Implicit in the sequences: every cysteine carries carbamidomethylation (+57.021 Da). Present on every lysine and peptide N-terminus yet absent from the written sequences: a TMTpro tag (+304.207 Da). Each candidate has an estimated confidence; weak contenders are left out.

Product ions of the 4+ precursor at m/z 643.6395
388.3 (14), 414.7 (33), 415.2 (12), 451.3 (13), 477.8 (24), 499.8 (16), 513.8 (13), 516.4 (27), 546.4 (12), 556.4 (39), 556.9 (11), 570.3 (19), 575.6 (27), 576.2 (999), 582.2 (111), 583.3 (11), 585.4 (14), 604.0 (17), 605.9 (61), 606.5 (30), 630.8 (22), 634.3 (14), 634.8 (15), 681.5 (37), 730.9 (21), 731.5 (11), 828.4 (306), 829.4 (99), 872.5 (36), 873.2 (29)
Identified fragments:
- 828.4: y_8
- 414.7: y_8^2+
- 630.8: y_9^2+
- 681.5: y_10^2+
- 730.9: y_11^2+
- 605.9: b_9^2+
- 872.5: b_11^2+
- 829.4: y_8 M+1
Putative peptide: AGIPLIEIVTKPIEGAGER
Assignment confidence: 90%
Mods: only the fixed ones
Formula: C104[13C]14H201N25[15N]4O33
Theoretical neutral mass: 2570.5293 Da
Share of listed intensity explained: 29%
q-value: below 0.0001
From protein: Aspartyl/glutamyl-tRNA(Asn/Gln) amidotransferase subunit B (gatB, A0A291QGN3)
Organism: Streptomyces formicae
Observed mass: 2570.529 Da

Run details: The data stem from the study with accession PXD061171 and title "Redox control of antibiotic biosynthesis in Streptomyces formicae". Species sampled: Streptomyces formicae. Conditions of this sample: material: whole-cell biomass; medium: SFM agar; time: 5 days growth. Peptides were generated by digestion with trypsin. Precursors were fragmented using CID; instrument: Orbitrap Eclipse. Fragment tolerance: 0.5 m/z.